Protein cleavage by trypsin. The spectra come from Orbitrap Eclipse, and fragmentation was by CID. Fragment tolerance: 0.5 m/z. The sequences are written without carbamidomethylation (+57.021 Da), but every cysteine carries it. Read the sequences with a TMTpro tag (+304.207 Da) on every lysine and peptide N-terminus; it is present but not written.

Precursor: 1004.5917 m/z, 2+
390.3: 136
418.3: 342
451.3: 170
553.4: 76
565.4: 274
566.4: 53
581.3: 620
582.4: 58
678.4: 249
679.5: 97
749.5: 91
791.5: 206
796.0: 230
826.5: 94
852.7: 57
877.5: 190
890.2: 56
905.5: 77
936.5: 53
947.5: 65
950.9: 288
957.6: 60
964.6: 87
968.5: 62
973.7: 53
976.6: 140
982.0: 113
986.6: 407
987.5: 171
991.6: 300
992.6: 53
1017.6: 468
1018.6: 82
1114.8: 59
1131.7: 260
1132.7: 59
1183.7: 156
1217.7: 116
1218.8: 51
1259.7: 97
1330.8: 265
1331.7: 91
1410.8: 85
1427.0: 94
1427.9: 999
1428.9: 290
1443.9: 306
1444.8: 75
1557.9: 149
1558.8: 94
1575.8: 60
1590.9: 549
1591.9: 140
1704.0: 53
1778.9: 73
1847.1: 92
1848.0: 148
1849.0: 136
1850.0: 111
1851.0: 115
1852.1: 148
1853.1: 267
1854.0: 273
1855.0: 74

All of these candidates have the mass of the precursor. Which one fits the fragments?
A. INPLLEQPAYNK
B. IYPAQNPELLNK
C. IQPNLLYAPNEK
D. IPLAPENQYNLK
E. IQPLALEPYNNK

Option B. Matched fragment ions of the b and y series: 7 for A, 19 for B, 8 for C, 8 for D and 8 for E.

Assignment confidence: very high
Matched peaks: 451.3 [y1], 565.4 [y2], 791.5 [y4], 1017.6 [y6], 1131.7 [y7], 1259.7 [y8], 1427.9 [y10], 1590.9 [y11], 796.0 [y11(2+)], 418.3 [b1], 581.3 [b2], 749.5 [b4], 877.5 [b5], 991.6 [b6], 1217.7 [b8], 1443.9 [b10], 1557.9 [b11], 1114.8 [y7-NH3], 1410.8 [y10-NH3], 973.7 [b6-H2O], 390.3 [a1], 553.4 [a2], 678.4 [b3 or y3], 1330.8 [y9 or b9], 582.4 [b2 isotope], 992.6 [b6 isotope], 1018.6 [y6 isotope], 1132.7 [y7 isotope], 1218.8 [b8 isotope], 1428.9 [y10 isotope], 1444.8 [b10 isotope], 1558.8 [b11 isotope], 1591.9 [y11 isotope]